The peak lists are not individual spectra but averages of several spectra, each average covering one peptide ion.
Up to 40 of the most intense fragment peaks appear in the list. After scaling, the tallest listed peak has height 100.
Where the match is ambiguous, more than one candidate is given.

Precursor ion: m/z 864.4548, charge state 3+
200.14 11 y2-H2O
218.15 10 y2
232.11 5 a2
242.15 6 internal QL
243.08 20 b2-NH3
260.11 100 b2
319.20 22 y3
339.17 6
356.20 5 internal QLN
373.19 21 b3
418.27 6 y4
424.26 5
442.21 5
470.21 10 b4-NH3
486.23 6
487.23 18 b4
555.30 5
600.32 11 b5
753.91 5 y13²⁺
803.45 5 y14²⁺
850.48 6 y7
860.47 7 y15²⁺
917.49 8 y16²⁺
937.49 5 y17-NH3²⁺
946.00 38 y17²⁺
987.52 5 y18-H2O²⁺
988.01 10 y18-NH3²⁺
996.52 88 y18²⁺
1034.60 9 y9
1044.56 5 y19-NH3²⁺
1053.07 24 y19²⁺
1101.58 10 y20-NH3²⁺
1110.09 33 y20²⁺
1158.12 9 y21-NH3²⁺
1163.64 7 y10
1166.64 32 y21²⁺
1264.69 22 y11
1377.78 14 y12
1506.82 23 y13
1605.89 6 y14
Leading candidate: MQLNITGNNVEITEALREFVTAK
Reliability: 99%
Runners-up: n/a
Modified residues: none; Calculated monoisotopic mass: 2590.3425 Da; Cleavages seen: 17 of 22; Source protein: Ribosome hibernation promoting factor (hpf, P0AFX0); Stretches of unproven order: M1-Q2, A15-L16, R17-F19, A22-K23

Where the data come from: Taxon: Escherichia coli. Fragmentation type: HCD.